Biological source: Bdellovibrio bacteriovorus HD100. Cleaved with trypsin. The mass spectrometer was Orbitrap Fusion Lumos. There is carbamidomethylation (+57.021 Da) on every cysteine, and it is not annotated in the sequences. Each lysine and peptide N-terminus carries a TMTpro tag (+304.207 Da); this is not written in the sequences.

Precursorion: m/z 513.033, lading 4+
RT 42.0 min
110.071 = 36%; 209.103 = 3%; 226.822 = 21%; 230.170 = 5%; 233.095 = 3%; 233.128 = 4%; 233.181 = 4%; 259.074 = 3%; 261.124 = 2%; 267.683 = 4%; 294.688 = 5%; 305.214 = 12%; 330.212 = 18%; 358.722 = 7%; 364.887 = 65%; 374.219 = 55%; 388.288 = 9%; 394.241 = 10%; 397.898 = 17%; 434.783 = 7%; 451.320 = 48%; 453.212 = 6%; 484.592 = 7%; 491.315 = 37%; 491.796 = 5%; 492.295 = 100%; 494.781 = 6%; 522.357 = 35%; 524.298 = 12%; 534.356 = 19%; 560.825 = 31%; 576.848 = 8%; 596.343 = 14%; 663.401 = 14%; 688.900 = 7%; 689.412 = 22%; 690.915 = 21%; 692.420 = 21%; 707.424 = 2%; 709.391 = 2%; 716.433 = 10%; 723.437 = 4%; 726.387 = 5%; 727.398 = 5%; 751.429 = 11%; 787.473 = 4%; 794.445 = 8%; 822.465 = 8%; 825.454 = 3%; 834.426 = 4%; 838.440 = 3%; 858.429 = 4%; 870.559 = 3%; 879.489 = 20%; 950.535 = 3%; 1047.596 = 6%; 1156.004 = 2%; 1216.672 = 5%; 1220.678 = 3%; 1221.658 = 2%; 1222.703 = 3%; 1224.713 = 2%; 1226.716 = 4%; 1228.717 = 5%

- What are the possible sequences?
  #1 MKDHAMEM[Oxidation]K (secure, 99%)

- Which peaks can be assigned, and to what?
  110.071 immonium H, 305.214 cleaved tag, 374.219 b4³⁺, 397.898 b5³⁺, 434.783 b2²⁺, 451.320 y1, 484.592 b7³⁺, 492.295 b3²⁺, 534.356 y2-CH4SO, 560.825 b4²⁺, 596.343 b5²⁺, 663.401 y3-CH4SO, 709.391 y3-H2O, 726.387 b7²⁺, 727.398 y3, 794.445 y4-CH4SO
Likely also present: SVPYAGHAK, charge 3, m/z 513.30; its peaks: 491.315 b2, 522.357 y2, 716.433 y4, 751.429 b4, 787.473 y5, 822.465 b5, 879.489 b6, 950.535 y6, 1047.596 y7